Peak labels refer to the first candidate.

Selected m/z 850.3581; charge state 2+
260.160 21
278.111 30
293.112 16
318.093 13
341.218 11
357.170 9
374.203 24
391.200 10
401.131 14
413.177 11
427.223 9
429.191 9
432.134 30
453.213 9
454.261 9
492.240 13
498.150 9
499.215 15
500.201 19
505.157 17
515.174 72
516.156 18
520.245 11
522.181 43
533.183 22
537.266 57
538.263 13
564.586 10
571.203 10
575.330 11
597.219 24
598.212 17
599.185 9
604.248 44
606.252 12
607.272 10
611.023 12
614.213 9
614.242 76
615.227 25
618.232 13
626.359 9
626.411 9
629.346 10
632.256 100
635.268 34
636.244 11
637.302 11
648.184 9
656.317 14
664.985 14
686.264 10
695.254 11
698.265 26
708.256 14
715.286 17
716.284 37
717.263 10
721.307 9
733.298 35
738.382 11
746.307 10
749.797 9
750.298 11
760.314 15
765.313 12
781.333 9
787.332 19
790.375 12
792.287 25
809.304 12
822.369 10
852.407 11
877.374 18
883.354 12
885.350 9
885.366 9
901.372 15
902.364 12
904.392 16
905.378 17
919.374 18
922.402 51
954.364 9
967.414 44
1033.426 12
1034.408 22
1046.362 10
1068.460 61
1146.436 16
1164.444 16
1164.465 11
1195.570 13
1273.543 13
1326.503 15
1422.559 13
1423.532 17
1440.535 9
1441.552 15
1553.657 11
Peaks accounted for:
y2: 260.160
internal YN: 278.111
internal EY: 293.112
internal SDD: 318.093
y3: 374.203
b4: 432.134
b5-H2O: 515.174
b5-NH3: 516.156
y4-NH3: 520.245
internal DEYN: 522.181
b5: 533.183
y4: 537.266
b6-H2O: 614.242
b6-NH3: 615.227
b6: 632.256
b7-H2O: 715.286
b7-NH3: 716.284
b7: 733.298
y6: 781.333
b8-H2O: 901.372
b8-NH3: 902.364
b8: 919.374
y7: 967.414
b9: 1034.408
y8: 1068.460
b10-NH3: 1146.436
b11: 1326.503
b12-H2O: 1422.559
b12-NH3: 1423.532
b12: 1440.535
b13: 1553.657
Peptide call: NSDDTVTWDEYNIQ
Conf.: 99%
Alternative assignments: none
Mods: none
Calculated monoisotopic mass: 1698.7009 Da
Mass error: +0.4 ppm
Matched intensity: 49%
Bond coverage: 10 of 13
Protein: Reticulocalbin-2 (RCN2, Q14257)
Location: 112-125
Taxon: Homo sapiens
Neutral mass: 1698.702 Da

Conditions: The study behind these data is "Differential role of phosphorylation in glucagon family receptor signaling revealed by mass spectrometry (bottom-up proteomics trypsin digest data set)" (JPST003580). The biological material was derived from Homo sapiens. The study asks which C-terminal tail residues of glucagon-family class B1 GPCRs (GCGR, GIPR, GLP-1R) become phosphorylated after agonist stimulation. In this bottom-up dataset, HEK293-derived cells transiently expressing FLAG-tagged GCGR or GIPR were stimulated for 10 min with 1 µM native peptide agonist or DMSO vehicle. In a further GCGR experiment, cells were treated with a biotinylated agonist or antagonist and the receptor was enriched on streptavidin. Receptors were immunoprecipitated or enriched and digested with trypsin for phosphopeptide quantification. Sample details: strain: FreeStyle 293-F; material: cells; treatment: glucagon (1-29); dose: 1 µM; time: 10 min. The peptides come from proteins digested with trypsin.